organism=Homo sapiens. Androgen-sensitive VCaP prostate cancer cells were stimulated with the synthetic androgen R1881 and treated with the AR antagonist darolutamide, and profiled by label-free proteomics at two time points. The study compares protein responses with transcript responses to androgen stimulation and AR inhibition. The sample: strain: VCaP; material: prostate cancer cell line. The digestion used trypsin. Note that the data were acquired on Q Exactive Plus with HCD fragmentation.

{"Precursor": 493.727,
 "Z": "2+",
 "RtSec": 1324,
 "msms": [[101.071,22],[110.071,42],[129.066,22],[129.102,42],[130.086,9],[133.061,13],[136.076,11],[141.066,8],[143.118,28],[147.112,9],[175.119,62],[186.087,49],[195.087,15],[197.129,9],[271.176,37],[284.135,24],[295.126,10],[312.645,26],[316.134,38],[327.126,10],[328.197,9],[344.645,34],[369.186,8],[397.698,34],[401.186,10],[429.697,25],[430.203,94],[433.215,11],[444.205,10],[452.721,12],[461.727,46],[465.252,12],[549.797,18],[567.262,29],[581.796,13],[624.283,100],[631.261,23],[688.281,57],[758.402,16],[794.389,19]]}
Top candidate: GAGLGHGM(ox)DR, 99%
Mods: oxidation on M8
Matched intensity: 72%
Backbone bonds with an ion: 5 of 9
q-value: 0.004
Neutral mass: 985.439 Da
Specificity: one end was not made by the enzyme
Interpreted peaks: y1 at 175.119 | y5 at 631.261 | y5(2+) at 316.134 | y6 at 688.281 | y6(2+) at 344.645 | y7(2+) at 401.186 | y8(2+) at 429.697 | b2 at 129.066 | b3 at 186.087 | y4-64 at 430.203 | y5-64 at 567.262 | y5-64(2+) at 284.135 | y6-64 at 624.283 | y6-64(2+) at 312.645 | y7-64(2+) at 369.186 | y8-64 at 794.389 | y8-64(2+) at 397.698 | a2 at 101.071 | parent-64(2+) at 461.727 | Imm-H at 110.071